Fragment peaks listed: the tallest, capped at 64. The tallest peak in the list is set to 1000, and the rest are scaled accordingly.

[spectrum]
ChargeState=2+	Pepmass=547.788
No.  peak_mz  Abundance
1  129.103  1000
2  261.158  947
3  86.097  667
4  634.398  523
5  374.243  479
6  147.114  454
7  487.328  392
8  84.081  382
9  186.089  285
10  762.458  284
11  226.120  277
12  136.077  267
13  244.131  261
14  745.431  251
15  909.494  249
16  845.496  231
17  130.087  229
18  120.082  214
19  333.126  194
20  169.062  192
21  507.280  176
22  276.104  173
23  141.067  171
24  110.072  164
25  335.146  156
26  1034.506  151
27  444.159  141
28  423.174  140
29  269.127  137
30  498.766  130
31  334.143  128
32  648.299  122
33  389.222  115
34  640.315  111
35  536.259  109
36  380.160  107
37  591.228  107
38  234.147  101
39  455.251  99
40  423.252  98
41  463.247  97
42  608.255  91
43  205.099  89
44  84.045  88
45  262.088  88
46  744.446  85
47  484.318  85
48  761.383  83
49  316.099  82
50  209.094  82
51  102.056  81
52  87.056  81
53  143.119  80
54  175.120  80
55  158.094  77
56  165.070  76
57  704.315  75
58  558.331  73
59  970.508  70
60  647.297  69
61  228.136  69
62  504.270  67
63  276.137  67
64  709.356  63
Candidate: ANM[Oxidation]QFLINK
Confidence: secure, 99%
Also possible: none found
Calculated mass: 1093.5590 Da
Matched intensity: 74%
Bonds covered: 7 of 8
Precursor neutral mass: 1093.561 Da
Order not shown by the fragments: A1-N2
Matched peaks:
84.05	Q-NH3 immonium
84.08	K-NH3 immonium
86.10	L/I immonium
87.06	N immonium
120.08	F immonium
129.10	y1-H2O
130.09	y1-NH3
147.11	y1
158.09	a2
169.06	b2-NH3
186.09	b2
228.14	internal IN
244.13	y2-NH3
261.16	y2
262.09	internal NM[Oxidation]
269.13	b3-CH4SO
276.10	internal M[Oxidation]Q
276.14	internal QF
316.10	b3-NH3
333.13	b3
374.24	y3
389.22	internal QFL
423.17	internal M[Oxidation]QF
423.25	y7-CH4SO²⁺
444.16	b4-NH3
455.25	y7²⁺
487.33	y4
536.26	internal M[Oxidation]QFL
591.23	b5-NH3
608.26	b5
634.40	y5
704.32	b6-NH3
745.43	y6-NH3
762.46	y6
845.50	y7-CH4SO
909.49	y7

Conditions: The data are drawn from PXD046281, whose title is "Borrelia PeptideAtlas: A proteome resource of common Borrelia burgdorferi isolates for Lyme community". The sample was sourced from Borreliella burgdorferi.